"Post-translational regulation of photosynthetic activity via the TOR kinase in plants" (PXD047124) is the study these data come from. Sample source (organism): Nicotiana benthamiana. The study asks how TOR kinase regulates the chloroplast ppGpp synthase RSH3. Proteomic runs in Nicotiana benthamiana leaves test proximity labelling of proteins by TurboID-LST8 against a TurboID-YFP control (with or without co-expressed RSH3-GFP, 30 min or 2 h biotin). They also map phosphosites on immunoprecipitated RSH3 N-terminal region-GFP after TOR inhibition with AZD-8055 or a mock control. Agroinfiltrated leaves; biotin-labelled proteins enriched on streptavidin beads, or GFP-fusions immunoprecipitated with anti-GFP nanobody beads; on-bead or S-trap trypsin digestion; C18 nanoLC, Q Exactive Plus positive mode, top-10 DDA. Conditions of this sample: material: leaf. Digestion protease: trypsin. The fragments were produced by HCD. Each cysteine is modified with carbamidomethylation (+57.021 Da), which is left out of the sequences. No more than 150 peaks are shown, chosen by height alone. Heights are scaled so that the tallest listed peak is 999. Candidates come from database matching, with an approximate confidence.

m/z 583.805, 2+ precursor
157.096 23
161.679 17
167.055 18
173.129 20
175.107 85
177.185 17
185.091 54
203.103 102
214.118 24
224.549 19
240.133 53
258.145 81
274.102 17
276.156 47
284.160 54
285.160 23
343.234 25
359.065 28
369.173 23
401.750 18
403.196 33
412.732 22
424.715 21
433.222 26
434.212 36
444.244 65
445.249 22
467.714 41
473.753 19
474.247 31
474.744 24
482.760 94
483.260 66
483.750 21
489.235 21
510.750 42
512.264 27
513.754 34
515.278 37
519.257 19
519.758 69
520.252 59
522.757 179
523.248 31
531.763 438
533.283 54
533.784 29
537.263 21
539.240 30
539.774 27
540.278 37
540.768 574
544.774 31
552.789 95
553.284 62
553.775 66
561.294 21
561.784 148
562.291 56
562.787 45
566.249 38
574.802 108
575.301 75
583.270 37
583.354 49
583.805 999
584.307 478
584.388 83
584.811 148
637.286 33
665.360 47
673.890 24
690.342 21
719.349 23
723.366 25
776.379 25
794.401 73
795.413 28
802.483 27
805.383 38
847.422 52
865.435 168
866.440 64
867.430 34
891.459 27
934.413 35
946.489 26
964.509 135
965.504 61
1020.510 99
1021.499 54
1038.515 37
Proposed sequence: TTVAEKAPAEK plus a sodium ion in place of a proton (+21.982 Da), site not determined (90%)
Protein: Histone H2B (LOC104209940, A0A1U7UW69); Observed mass: 1165.595 Da
Peak labels:
175.107: a2
185.091: b2-H2O
203.103: b2
240.133: APA internal
258.145: y5^2
276.156: y2
284.160: b3-H2O
424.715: y8-NH3^2
433.222: y8^2
444.244: y4
445.249: y4 M+1
473.753: y9-H2O^2
474.247: y9-NH3^2
482.760: y9^2
483.260: y9^2 M+1
510.750: b10^2
515.278: y5
533.283: y10^2
533.784: y10^2 M+1
574.802: precursor-H2O^2
575.301: precursor-H2O^2 M+1
583.805: precursor^2
584.307: precursor^2 M+1
584.811: precursor^2 M+2
723.366: b7
776.379: y7-H2O
794.401: y7
847.422: y8-H2O
865.435: y8
866.440: y8 M+1
891.459: b9
946.489: y9-H2O
964.509: y9
965.504: y9 M+1
1020.510: b10